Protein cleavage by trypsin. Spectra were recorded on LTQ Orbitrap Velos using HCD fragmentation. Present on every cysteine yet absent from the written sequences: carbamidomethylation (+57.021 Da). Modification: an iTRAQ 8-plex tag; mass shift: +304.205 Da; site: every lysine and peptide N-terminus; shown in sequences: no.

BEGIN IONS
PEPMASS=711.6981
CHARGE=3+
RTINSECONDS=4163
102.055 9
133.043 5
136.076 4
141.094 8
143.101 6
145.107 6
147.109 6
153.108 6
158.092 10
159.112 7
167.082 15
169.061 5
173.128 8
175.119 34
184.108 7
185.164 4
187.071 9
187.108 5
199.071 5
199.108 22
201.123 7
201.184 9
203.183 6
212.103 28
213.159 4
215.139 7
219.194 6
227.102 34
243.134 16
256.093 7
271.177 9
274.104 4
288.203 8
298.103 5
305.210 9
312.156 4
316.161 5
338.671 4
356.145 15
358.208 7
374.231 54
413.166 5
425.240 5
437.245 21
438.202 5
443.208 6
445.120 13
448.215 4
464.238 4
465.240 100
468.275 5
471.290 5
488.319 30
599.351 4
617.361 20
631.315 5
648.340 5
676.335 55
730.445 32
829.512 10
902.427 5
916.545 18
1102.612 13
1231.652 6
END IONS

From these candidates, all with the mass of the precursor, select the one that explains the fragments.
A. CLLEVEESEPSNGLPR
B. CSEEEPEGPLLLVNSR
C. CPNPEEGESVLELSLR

The answer is C. Matching b and y ions: 2 for A, 2 for B and 12 for C.

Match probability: 0.99
Explained peaks: 465.240 b1 | 676.335 b3 | 175.119 y1 | 227.102 internal PE | 730.445 y6 | 488.319 y4 | 212.103 internal PN | 199.108 internal PE-CO | 437.245 a1 | 617.361 y5 | 916.545 y8 | 243.134 internal LE | 356.145 internal PEE | 1102.612 y10 | 158.092 y1-NH3 | 829.512 y7 | 305.210 whole tag | 187.071 internal EG | 102.055 imm. E | 271.177 y2-NH3 | 173.128 internal LS-CO | 288.203 y2 | 256.093 internal GES-H2O | 159.112 internal SV-CO | 184.108 internal PN-CO | 358.208 y3-NH3 | 201.123 internal LS | 215.139 internal LE-CO | 1231.652 y11 | 133.043 imm. C(cam) | 648.340 a3 | 902.427 b5 | 413.166 internal PEEG | 187.108 internal SV | 169.061 internal EG-H2O | 438.202 internal PNPE | 471.290 y4-NH3 | 185.164 internal VL-CO | 599.351 y5-H2O | 213.159 internal VL | 274.104 internal GES